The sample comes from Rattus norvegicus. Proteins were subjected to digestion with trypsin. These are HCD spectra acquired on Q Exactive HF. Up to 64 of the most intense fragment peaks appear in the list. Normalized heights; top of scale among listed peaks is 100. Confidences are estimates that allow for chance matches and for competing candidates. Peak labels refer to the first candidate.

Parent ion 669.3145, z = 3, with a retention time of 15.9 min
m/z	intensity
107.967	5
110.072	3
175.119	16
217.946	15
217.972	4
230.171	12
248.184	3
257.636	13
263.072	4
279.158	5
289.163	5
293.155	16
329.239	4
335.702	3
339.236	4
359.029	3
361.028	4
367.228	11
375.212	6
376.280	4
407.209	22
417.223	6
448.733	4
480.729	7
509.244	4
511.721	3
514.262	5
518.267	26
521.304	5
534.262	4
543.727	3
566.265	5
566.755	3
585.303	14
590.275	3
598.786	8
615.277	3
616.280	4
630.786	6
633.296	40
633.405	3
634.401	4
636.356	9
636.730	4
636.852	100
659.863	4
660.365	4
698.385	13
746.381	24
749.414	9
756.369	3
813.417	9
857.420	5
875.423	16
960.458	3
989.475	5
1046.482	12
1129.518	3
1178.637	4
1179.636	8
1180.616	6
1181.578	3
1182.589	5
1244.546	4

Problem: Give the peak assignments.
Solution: 175.119 -> y1, 289.163 -> y2, 417.223 -> y3, 518.267 -> y4, 633.296 -> y5, 746.381 -> y6, 875.423 -> y7, 989.475 -> y8, 1046.482 -> y9, 367.228 -> b1, 514.262 -> b2, 257.636 -> b2²⁺, 585.303 -> b3, 293.155 -> b3²⁺, 698.385 -> b4, 813.417 -> b5, 407.209 -> b5²⁺, 960.458 -> b6, 480.729 -> b6²⁺, 509.244 -> b7²⁺, 566.265 -> b8²⁺, 630.786 -> b9²⁺, 615.277 -> y5-H2O, 616.280 -> y5-NH3, 857.420 -> y7-H2O, 1244.546 -> y11-CH4SO, 521.304 -> b3-CH4SO, 749.414 -> b5-CH4SO, 339.236 -> a1, 263.072 -> internal DM[Oxidation], 110.072 -> imm. H, 230.171 -> cleaved tag

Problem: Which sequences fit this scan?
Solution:
#1 [TMT6plex]-HM[Oxidation]ALDM[Oxidation]GNEIDTQNR - 0.99

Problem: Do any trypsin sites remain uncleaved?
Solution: Missed cleavages: none.

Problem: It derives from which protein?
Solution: Synaptosomal-associated protein 25 (Snap25, P60881), residues 162 to 176.

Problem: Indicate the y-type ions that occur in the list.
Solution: y1, y2, y3, y4, y5, y6, y7, y8 and y9.